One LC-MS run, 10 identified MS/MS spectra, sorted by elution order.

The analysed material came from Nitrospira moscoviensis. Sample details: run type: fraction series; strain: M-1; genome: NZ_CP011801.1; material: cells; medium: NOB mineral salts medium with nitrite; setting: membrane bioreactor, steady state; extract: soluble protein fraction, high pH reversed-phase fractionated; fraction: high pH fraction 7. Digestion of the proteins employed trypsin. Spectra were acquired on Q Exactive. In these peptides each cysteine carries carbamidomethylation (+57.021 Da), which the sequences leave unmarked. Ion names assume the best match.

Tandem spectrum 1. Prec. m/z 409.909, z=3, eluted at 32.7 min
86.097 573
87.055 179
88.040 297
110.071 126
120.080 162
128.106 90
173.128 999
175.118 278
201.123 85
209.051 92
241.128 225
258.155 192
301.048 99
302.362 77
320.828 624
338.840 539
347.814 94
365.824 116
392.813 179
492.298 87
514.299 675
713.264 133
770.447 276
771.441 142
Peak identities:
m/z 175.118: y1
m/z 770.447: y7
m/z 514.299: y9 2+
m/z 201.123: b2
m/z 173.128: a2
m/z 258.155: internal TR
m/z 86.097: immonium L/I
m/z 87.055: immonium N
Best candidate: SLTRPLSNIAR [90%]
Molecular formula: C52H94N18O16
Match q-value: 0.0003
Protein match: histidine kinase (NITMOv2_0714, A0A0K2G890)

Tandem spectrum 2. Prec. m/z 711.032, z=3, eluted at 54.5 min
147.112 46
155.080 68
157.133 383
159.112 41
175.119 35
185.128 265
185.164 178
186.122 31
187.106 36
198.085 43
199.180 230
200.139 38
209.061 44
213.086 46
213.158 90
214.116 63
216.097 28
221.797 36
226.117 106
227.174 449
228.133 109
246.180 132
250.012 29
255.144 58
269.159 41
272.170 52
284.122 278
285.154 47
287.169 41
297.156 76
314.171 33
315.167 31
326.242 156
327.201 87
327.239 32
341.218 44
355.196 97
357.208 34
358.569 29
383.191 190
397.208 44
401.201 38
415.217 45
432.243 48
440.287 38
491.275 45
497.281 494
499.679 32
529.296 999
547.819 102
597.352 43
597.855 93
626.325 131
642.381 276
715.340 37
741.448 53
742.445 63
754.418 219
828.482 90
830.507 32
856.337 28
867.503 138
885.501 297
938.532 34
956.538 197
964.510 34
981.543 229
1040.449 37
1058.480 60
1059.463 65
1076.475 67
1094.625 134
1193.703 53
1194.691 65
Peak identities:
m/z 147.112: y1
m/z 246.180: y2
m/z 432.243: y4
m/z 529.296: y5
m/z 642.381: y6
m/z 741.448: y7
m/z 828.482: y8
m/z 885.501: y9
m/z 956.538: y10
m/z 185.128: b2
m/z 314.171: b3
m/z 415.217: b4
m/z 1076.475: b12
m/z 357.208: y3-H2O
m/z 938.532: y10-H2O
m/z 1094.625: y12-H2O
m/z 397.208: b4-H2O
m/z 1058.480: b12-H2O
m/z 1059.463: b12-NH3
m/z 157.133: a2
m/z 155.080: internal PG
m/z 159.112: internal SV-CO
m/z 185.164: internal VL-CO
m/z 187.106: internal SV
m/z 198.085: internal TN-H2O
m/z 213.158: internal VL
m/z 214.116: internal GGV
m/z 216.097: internal TN
m/z 228.133: internal GVA
m/z 284.122: internal PGE
m/z 285.154: internal GGVA
m/z 315.167: internal TGGV
m/z 383.191: internal PGEV
Best candidate: AIETNSGSTTGGVAGSVLPGEVK [99%]
Molecular formula: C89H151N25O35
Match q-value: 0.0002
Protein match: Uncharacterized protein (NITMOv2_1768, A0A0K2GB67)
Another precursor seems to contribute: LLVLNLKEPGAPR (2+), giving y1 175.119, b2 227.174, y2 272.170, b3 326.242, y5 497.281, y6 626.325, y7 754.418, y8 867.503, y9 981.543, y11 1193.703

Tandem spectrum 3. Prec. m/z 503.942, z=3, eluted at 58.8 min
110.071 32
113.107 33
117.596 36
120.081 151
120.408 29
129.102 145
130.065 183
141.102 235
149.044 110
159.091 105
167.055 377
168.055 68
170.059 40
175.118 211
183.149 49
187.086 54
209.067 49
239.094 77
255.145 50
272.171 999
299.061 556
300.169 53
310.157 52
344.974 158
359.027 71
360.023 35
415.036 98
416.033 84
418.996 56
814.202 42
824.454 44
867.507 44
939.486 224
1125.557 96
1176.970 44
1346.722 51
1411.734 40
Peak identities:
m/z 175.118: y1
m/z 272.171: y2
m/z 300.169: b2
m/z 255.145: y2-NH3
m/z 159.091: immonium W
Best candidate: LWSLLRPAADDPR [90%]
Molecular formula: C68H108N20O19
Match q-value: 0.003
Protein match: DNA 3'-5' helicase (NITMOv2_2264, A0A0K2GCJ6)

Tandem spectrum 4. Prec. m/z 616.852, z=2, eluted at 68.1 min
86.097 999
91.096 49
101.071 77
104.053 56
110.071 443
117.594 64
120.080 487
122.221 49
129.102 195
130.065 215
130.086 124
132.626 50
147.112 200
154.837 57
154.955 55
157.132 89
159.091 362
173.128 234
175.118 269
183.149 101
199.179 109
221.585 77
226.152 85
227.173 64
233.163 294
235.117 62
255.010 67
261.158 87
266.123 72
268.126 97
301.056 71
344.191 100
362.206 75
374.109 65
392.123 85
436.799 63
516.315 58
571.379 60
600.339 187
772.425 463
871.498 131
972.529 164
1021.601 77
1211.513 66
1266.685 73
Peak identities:
m/z 175.118: y1
m/z 516.315: y4
m/z 772.425: y8
m/z 871.498: y9
m/z 972.529: y10
m/z 261.158: b2
m/z 362.206: b3
m/z 344.191: b3-H2O
m/z 233.163: a2
m/z 199.179: internal LL-CO
m/z 227.173: internal LL
m/z 86.097: immonium L/I
m/z 120.080: immonium F
Best candidate: FLTVGGAALLDR [90%]
Molecular formula: C56H93N15O16
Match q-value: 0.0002
Protein match: Probable molybdenum cofactor guanylyltransferase (mobA, A0A0K2GGG3)

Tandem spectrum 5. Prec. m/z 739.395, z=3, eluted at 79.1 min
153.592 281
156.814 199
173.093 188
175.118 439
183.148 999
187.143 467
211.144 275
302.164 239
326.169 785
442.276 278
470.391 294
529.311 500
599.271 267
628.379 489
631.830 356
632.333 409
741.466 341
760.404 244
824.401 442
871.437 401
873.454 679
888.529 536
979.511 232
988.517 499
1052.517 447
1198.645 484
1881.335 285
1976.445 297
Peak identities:
m/z 175.118: y1
m/z 442.276: y4
m/z 529.311: y5
m/z 628.379: y6
m/z 741.466: y7
m/z 888.529: y8
m/z 871.437: b8
m/z 599.271: b12-H2O 2+
Best candidate: RATEQGEVGDTALFLVSPLGR [90%]
Molecular formula: C96H158N28O32
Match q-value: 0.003
Protein match: Enoyl-[acyl-carrier-protein] reductase [NADH] (fabI, A0A0K2G6S1)

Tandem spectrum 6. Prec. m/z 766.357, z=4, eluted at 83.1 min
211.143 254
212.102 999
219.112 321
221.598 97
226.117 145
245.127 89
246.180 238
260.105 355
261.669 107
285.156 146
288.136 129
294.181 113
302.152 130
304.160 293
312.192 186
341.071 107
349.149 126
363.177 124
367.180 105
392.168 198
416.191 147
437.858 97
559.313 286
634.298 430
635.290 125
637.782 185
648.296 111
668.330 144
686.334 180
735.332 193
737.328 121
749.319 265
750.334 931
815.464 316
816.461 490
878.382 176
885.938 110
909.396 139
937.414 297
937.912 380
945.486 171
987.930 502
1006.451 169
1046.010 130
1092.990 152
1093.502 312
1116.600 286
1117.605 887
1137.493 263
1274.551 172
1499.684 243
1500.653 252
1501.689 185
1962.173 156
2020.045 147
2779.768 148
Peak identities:
m/z 392.168: y3
m/z 749.319: y6
m/z 1006.451: y8
m/z 1137.493: y9
m/z 1274.551: y10
m/z 637.782: y10 2+
m/z 750.334: y12 2+
m/z 937.414: y16 2+
m/z 987.930: y17 2+
m/z 1092.990: y19 2+
m/z 219.112: b2
m/z 634.298: b6
m/z 285.156: internal QVG
m/z 288.136: internal VGM
m/z 294.181: internal PLT-H2O
m/z 302.152: internal GML
m/z 312.192: internal PLT
m/z 363.177: internal PQH
m/z 416.191: internal MQVG
m/z 937.912: y16 2+ iso1
Best candidate: FAMQVGMLPLTGTTDPQHMKEDLECGR [90%]
Molecular formula: C129H208N36O42S4
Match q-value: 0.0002
Protein match: Putative 2,5-diketo-D-gluconic acid reductase (NITMOv2_2022, A0A0K2GC65)

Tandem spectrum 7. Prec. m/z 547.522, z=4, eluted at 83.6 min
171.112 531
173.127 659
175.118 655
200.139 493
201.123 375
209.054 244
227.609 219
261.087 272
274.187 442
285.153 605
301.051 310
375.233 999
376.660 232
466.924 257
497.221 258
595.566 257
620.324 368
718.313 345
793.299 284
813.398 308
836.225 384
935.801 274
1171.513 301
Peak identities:
m/z 175.118: y1
m/z 274.187: y2
m/z 375.233: y3
m/z 620.324: y5
m/z 171.112: b2
m/z 285.153: b3
m/z 718.313: y6-NH3
m/z 173.127: internal TV-CO
m/z 201.123: internal TV
Best candidate: VANLYDMIHPNALDNMTVR [90%]
Molecular formula: C94H151N27O29S2
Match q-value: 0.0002
Protein match: Peroxiredoxin (bcp3, A0A0K2GCR5)

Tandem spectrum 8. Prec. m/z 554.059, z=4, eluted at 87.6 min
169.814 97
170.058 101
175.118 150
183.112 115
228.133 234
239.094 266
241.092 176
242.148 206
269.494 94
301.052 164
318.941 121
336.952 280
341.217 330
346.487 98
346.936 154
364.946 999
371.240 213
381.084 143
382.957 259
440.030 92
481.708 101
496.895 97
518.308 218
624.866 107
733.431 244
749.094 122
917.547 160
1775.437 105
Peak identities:
m/z 175.118: y1
m/z 371.240: y3
m/z 518.308: y4
m/z 733.431: y6
m/z 917.547: y8
m/z 228.133: b3
m/z 341.217: b4
m/z 242.148: internal GAL
Best candidate: VGALLELDGPTTEALSKFPVR [90%]
Molecular formula: C100H165N25O31
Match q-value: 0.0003
Protein match: Cyanate hydratase (cynS, A0A0K2GAS4)

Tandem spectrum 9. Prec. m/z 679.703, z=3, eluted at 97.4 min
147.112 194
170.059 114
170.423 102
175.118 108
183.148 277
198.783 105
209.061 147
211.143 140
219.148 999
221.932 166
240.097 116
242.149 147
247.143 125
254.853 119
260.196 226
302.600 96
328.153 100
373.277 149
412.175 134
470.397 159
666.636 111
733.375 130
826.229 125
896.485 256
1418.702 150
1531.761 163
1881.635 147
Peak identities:
m/z 147.112: y1
m/z 260.196: y2
m/z 373.277: y3
m/z 247.143: b2
m/z 733.375: b13 2+
m/z 219.148: a2
Best candidate: FVGYDRLEADSVLQAILK [90%]
Molecular formula: C93H149N23O28
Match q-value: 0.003
Protein match: Alanine--tRNA ligase (alaS, A0A0K2GD80)

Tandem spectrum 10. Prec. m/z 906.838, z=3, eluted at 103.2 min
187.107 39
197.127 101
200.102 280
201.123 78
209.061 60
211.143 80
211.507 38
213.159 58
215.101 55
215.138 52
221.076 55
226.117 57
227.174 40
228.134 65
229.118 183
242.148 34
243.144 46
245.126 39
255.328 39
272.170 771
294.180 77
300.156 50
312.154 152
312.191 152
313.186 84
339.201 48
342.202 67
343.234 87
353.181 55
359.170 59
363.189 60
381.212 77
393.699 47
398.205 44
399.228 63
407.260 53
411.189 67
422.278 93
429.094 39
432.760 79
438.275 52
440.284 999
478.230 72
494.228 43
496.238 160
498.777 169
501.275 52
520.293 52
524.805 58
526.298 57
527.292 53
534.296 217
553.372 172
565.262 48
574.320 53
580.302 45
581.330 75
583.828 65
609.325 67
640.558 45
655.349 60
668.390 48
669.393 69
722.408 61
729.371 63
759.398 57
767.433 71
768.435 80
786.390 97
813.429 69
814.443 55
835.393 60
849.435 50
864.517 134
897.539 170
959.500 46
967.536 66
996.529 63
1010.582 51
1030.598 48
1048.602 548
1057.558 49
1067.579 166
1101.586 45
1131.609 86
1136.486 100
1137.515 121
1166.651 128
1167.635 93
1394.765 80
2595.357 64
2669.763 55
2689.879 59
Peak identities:
m/z 343.234: y3
m/z 440.284: y4
m/z 553.372: y5
m/z 668.390: y6
m/z 864.517: y8
m/z 432.760: y8 2+
m/z 1048.602: y10
m/z 524.805: y10 2+
m/z 243.144: b2
m/z 399.228: b4
m/z 527.292: b5
m/z 655.349: b6
m/z 768.435: b7
m/z 498.777: b9 2+
m/z 1067.579: b10
m/z 534.296: b10 2+
m/z 1166.651: b11
m/z 583.828: b11 2+
m/z 1394.765: b13
m/z 422.278: y4-H2O
m/z 1030.598: y10-H2O
m/z 226.117: b2-NH3
m/z 1131.609: b21-NH3 2+
m/z 272.170: a3
m/z 187.107: internal VD-CO
m/z 197.127: internal PV
m/z 201.123: internal LD-CO
m/z 211.143: internal LP
m/z 215.101: internal VD
m/z 227.174: internal LL
m/z 228.134: internal VQ
m/z 229.118: internal LD
m/z 242.148: internal QL
m/z 294.180: internal PPV
m/z 300.156: internal LDA
m/z 312.154: internal PVD
m/z 342.202: internal LLD
m/z 381.212: internal PSPV
m/z 496.238: internal PSPVD
m/z 609.325: internal PSPVDI
Best candidate: NKGVQQLLDAVVEYLPSPVDIPPVK [99%]
Molecular formula: C125H204N30O37
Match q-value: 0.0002
Protein match: Elongation factor G (fusA, A0A0K2G9I2)